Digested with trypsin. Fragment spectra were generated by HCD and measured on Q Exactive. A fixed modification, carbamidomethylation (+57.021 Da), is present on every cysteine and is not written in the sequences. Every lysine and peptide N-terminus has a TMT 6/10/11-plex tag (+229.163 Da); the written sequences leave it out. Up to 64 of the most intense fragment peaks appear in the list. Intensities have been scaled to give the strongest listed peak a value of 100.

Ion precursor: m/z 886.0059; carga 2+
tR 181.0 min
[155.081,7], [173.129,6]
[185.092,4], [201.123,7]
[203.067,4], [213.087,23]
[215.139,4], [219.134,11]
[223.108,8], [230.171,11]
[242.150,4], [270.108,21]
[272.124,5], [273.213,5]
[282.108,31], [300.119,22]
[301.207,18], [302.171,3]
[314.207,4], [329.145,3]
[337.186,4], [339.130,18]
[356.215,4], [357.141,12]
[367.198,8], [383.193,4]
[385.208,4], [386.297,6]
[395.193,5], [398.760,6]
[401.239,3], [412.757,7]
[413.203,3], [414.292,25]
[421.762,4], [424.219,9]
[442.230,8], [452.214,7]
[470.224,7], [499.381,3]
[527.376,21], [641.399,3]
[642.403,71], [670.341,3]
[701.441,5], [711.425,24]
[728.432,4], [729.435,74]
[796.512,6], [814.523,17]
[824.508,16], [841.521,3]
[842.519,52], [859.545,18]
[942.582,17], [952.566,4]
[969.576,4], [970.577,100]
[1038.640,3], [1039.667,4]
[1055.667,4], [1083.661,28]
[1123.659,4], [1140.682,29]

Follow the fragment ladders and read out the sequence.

The precursor is at m/z 886.0059, its charge is 2+, and its neutral mass is 1769.997 Da.

In the b series, reading runs from the N-terminus and begins at a proton (1.007):
b1 301.207: +300.200 = A with the terminal +229.16
b2 414.292: +113.085 = L/I
b3 527.376: +113.084 = L/I
b4 642.403: +115.027 = D
b5 729.435: +87.032 = S
b6 842.519: +113.084 = L/I
b7 970.577: +128.058 = Q
b8 1083.661: +113.084 = L/I
b9 1140.682: +57.021 = G
MH+ minus water minus the last b ion: 612.31 = an unread stretch

These steps get as far as ALLDSLQLG{612.31}, leaving the gaps open. I and L are not distinguished.

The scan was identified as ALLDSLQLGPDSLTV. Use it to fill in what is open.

The gap of 612.31 is PDSLTV, calculated 612.312.
Total: 1769.998 Da calculated, 1769.997 Da from the precursor.

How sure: firm
Assigned peaks: [(155.08, "int(GP)"), (185.09, "int(PD-CO)"), (201.12, "y2-H2O"), (203.07, "int(DS)"), (213.09, "int(PD)"), (215.14, "int(LT)"), (219.13, "y2"), (230.17, "cleaved tag"), (242.15, "int(LQ)"), (270.11, "int(GPD)"), (273.21, "a1"), (282.11, "int(PDS-H2O)"), (300.12, "int(PDS)"), (301.21, "b1"), (302.17, "int(SLT)"), (314.21, "y3-H2O"), (357.14, "int(GPDS)"), (383.19, "int(LGPD)"), (386.30, "a2"), (401.24, "y4-H2O"), (413.20, "int(PDSL)"), (414.29, "b2"), (499.38, "a3"), (527.38, "b3"), (642.40, "b4"), (670.34, "y7-H2O"), (701.44, "a5"), (711.43, "b5-H2O"), (729.44, "b5"), (814.52, "a6"), (824.51, "b6-H2O"), (842.52, "b6"), (942.58, "a7"), (952.57, "b7-H2O"), (970.58, "b7"), (1055.67, "a8"), (1083.66, "b8"), (1123.66, "b9-NH3"), (1140.68, "b9")]